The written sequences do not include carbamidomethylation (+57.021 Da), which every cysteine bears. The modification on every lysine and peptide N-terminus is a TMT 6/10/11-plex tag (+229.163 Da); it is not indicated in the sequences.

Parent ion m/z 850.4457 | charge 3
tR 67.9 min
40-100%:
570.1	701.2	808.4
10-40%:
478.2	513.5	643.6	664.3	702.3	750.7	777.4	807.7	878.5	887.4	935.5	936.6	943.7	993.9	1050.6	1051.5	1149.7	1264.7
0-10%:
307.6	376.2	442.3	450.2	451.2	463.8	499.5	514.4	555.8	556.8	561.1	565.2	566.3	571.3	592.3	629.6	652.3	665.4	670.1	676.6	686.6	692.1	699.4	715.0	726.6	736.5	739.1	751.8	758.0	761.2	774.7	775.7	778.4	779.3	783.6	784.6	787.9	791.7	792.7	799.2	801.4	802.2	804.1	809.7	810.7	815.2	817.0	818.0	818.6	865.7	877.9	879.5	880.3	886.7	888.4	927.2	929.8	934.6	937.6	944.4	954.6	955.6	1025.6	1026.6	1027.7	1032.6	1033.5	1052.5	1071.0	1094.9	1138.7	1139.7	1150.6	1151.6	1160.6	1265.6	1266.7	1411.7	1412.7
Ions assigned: y4 = 450.2, y5 = 565.2, y6 = 664.3, y7 = 777.4, y8 = 878.5, y9 = 935.5, y11 = 1149.7, y12 = 1264.7, y13 = 1411.7, b7 = 954.6, b7^2 = 478.2, b8 = 1025.6, b8^2 = 513.5, b9 = 1138.7, b9^2 = 570.1, b10^2 = 643.6, b11^2 = 701.2, b12^2 = 750.7, b13^2 = 808.4, b15^2 = 887.4, b16^2 = 943.7, y10 or b18^2 = 1050.6, y4 13C = 451.2, y6 13C = 665.4, y7 13C = 778.4, y8 13C = 879.5, b7 13C = 955.6, b8 13C = 1026.6, b9 13C = 1139.7, y12 13C = 1265.6, y13 13C = 1412.7
Peptide: RVETPAAALFDVDGTLVDSMGR (prob. 99%)
Modified residues: only the fixed ones | Chemical formula: C107[13C]4H182N29[15N]O36S | Calculated monoisotopic mass: 2548.3158 Da | Intensity explained: 65% | Bonds covered: 12 of 21 | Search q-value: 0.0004 | Observed mass: 2548.315 Da | Residues whose order the peaks leave open: R1-A7, S19-R22

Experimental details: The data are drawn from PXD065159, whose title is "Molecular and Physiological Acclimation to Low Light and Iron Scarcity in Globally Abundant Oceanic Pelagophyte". The sample analysed here came from Pelagomonas calceolata. Recorded for this sample: strain: CCMP1756; material: cells; medium: Aquil synthetic seawater; mixed conditions: iron replete, deplete and resupply at high and low light, day and night, plus pooled reference; fraction: 9. Proteins were subjected to digestion with trypsin. Peptides were fragmented with CID and the spectra were recorded on LTQ Orbitrap Velos. Expect fragment mass errors of up to 0.5 m/z.